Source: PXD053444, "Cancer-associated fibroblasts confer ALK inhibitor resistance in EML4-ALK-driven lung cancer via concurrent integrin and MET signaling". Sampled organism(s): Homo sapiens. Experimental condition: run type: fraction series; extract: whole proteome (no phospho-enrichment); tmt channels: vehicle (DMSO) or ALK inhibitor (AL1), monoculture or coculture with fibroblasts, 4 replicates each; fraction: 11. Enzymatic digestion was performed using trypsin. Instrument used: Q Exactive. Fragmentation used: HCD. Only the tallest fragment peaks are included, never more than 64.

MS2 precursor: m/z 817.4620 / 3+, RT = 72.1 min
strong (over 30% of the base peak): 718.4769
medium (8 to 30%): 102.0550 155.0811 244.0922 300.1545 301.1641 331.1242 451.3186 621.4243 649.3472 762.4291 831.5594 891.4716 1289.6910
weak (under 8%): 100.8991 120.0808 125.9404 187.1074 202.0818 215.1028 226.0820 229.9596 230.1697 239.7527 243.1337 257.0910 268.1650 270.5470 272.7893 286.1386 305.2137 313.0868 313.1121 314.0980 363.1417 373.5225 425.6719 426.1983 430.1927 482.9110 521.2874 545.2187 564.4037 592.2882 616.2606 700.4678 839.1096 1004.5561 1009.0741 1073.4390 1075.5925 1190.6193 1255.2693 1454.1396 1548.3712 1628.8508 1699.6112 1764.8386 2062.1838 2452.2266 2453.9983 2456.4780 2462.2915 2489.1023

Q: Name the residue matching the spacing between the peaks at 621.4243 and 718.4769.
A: The spacing comes out at 97.0526. That corresponds to proline (P), residue mass 97.0528.

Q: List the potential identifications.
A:
- [+304.2071]-SEGALELADVSNELPGLK[+304.2071], 99%

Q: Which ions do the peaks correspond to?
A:
m/z 102.0550: Imm-E
m/z 155.0811: int(PG)
m/z 187.1074: int(VS)
m/z 202.0818: int(SN)
m/z 215.1028: int(DV)
m/z 226.0820: int(NE-H2O)
m/z 243.1337: int(LE)
m/z 244.0922: int(NE)
m/z 268.1650: int(LPG)
m/z 286.1386: int(ADV)
m/z 300.1545: int(LAD)
m/z 305.2137: tag ion
m/z 313.1121: int(SNE-H2O)
m/z 331.1242: int(SNE)
m/z 430.1927: int(VSNE)
m/z 451.3186: y(1)
m/z 521.2874: b(2)
m/z 564.4037: y(2)
m/z 621.4243: y(3)
m/z 649.3472: b(4)
m/z 700.4678: y(4)-H2O
m/z 718.4769: y(4)
m/z 762.4291: b(5)
m/z 831.5594: y(5)
m/z 891.4716: b(6)
m/z 1004.5561: b(7)
m/z 1075.5925: b(8)
m/z 1190.6193: b(9)
m/z 1289.6910: b(10)

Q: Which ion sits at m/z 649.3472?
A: The m/z 649.3472 peak is b(4), meaning the first 4 residues (SEGA), charge 1+.

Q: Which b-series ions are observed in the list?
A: b2, b4, b5, b6, b7, b8, b9 and b10.

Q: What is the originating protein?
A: RNA cytosine C(5)-methyltransferase NSUN2 (NSUN2, Q08J23), residues 339 to 356.

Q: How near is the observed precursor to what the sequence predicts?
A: From the calculated m/z, 817.4593, an error of +3.3 ppm follows.